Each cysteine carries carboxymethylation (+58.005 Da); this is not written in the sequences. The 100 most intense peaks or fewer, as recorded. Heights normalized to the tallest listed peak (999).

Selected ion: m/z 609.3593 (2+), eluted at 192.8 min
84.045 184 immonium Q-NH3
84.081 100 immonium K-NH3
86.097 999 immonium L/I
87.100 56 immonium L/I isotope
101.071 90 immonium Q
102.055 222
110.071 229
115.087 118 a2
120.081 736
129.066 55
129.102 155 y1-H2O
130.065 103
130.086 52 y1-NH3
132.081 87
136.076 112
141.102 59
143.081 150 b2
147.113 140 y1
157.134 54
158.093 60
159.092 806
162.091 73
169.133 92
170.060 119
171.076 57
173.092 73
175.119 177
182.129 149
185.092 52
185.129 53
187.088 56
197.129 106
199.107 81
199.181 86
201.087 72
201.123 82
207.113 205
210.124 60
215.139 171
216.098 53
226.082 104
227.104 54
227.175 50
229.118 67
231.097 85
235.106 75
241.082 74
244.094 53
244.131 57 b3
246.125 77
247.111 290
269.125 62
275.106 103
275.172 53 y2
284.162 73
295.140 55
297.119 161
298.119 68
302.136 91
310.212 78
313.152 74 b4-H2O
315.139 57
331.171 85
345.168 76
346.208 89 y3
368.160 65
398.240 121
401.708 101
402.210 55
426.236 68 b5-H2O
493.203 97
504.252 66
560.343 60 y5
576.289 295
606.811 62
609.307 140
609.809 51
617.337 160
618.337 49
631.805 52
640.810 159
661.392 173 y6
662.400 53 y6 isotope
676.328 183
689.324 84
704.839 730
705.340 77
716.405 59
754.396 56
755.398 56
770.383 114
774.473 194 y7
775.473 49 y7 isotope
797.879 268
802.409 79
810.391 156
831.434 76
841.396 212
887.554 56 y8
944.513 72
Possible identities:
#1 AATSLITTLAQK (99%)
Monoisotopic mass: 1216.7027 Da; Precursor error: +1.1 ppm; Matched intensity: 23%; Precursor neutral mass: 1216.704 Da; Peptide ends: one end was not made by the enzyme; Order not fixed by the main ion series: T8-L9

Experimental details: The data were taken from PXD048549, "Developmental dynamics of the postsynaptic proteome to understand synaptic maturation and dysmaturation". The study's record names Callithrix jacchus and Mus musculus. The peptides come from proteins digested with trypsin. How were the spectra acquired? On Q Exactive HF-X, using HCD.